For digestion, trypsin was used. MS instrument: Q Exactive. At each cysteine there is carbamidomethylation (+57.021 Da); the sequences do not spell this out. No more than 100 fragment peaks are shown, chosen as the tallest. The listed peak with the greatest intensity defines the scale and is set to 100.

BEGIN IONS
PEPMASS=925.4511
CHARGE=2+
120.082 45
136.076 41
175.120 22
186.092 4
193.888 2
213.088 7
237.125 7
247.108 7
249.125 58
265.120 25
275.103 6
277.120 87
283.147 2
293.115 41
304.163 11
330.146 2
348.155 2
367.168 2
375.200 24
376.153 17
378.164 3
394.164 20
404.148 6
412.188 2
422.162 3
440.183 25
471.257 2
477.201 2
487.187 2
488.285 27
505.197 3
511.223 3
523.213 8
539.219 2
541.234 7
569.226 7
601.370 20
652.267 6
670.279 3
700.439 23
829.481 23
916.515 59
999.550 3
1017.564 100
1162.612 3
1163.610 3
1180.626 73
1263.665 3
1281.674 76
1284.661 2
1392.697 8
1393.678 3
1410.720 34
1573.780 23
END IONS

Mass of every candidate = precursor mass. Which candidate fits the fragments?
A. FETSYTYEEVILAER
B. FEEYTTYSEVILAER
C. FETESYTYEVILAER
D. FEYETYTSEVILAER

The answer is D, FEYETYTSEVILAER.

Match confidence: 99%
Identified fragments: 120.08 = F immonium | 136.08 = Y immonium | 175.12 = y(1) | 237.13 = int. TY-28 | 247.11 = int. TY-18 | 249.13 = a(2) | 265.12 = int. TY | 275.10 = int. EY-18 | 277.12 = b(2) | 293.12 = int. EY | 304.16 = y(2) | 375.20 = y(3) | 376.15 = int. YET-18 | 394.16 = int. YET | 412.19 = a(3) | 440.18 = b(3) | 471.26 = y(4)-17 | 488.29 = y(4) | 541.23 = a(4) | 569.23 = b(4) | 601.37 = y(5) | 652.27 = b(5)-18 | 670.28 = b(5) | 700.44 = y(6) | 829.48 = y(7) | 916.52 = y(8) | 999.55 = y(9)-18 | 1017.56 = y(9) | 1162.61 = y(10)-18 | 1163.61 = y(10)-17 | 1180.63 = y(10) | 1263.67 = y(11)-18 | 1281.67 = y(11) | 1392.70 = y(12)-18 | 1410.72 = y(12) | 1573.78 = y(13)